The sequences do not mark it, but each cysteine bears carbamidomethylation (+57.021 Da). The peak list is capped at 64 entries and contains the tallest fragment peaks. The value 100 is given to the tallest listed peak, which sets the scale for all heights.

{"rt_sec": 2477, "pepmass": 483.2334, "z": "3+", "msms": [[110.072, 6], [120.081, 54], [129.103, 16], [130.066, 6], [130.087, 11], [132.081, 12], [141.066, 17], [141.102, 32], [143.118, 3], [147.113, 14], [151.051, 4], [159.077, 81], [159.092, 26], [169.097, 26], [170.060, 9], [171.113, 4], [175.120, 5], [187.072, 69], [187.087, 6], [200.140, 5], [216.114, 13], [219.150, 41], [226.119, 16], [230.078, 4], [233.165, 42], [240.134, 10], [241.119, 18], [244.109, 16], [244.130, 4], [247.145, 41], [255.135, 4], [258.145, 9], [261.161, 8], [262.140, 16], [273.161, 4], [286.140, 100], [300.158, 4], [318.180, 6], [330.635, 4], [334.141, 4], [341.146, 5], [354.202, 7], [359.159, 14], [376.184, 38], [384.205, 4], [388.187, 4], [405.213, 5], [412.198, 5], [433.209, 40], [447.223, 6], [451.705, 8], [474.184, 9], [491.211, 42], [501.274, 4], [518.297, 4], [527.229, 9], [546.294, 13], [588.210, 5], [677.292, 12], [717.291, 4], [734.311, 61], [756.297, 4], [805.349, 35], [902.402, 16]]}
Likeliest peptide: DAVFIPAGWDNDK - 0.99
Calculated mass: 1446.6779 Da
Backbone bonds with an ion: 11 of 12
Protein: Cytoplasmic dynein 1 light intermediate chain 1 (DYNC1LI1, Q9Y6G9)
Residues: 319-331
Species: Homo sapiens
Observed mass: 1446.678 Da
Order not shown by the fragments: D1-A2
Ions assigned: 147.113: y1; 262.140: y2; 376.184: y3; 491.211: y4; 677.292: y5; 734.311: y6; 805.349: y7; 902.402: y8; 451.705: y8++; 388.187: y10+++; 187.072: b2; 286.140: b3; 433.209: b4; 546.294: b5; 129.103: y1-H2O; 130.087: y1-NH3; 244.130: y2-H2O; 359.159: y3-NH3; 474.184: y4-NH3; 330.635: y5-NH3++; 717.291: y6-NH3; 159.077: a2; 258.145: a3; 405.213: a4; 518.297: a5; 141.102: internal PA-CO; 143.118: internal AV-CO; 169.097: internal PA; 171.113: internal AV; 216.114: internal GW-CO; 219.150: internal VF-CO; 226.119: internal PAG; 230.078: internal DN; 233.165: internal FI-CO; 244.109: internal GW; 247.145: internal VF; 261.161: internal FI; 318.180: internal AVF; 412.198: internal PAGW; 527.229: internal PAGWD; 120.081: Imm-F; 159.092: Imm-W

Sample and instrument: The origin of the sample is Homo sapiens. Proteins were subjected to digestion with trypsin. Fragmentation was carried out by HCD.